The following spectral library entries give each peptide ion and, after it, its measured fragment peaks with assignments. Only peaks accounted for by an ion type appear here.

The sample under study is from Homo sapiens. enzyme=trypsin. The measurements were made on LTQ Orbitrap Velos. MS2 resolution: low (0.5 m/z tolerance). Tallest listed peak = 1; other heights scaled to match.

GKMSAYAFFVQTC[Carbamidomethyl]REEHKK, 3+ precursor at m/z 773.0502
746.5,0.250 (b13(2+))
840.6,0.151 (y13(2+))
922.1,0.510 (y14(2+))
957.7,0.209 (y15(2+))
1001.3,1.000 (y16(2+))
1057.8,0.225 (y17-H2O(2+) or y17-NH3(2+))
1066.3,0.397 (y17(2+))
How sure: 99%

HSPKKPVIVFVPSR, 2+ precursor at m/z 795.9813
458.1,0.027 (y4)
571.4,0.021 (y10(2+))
578.3,0.028 (b5)
683.9,0.163 (y12(2+))
727.4,0.056 (y13(2+))
746.4,0.025 (a7)
756.3,0.021 (b7-H2O)
787.1,1.000 (precursor-H2O(2+))
1013.6,0.227 (y9)
1014.5,0.016 (y9 iso1)
1141.6,0.045 (y10)
1366.8,0.151 (y12)
1367.9,0.016 (y12 iso1)
How sure: 99%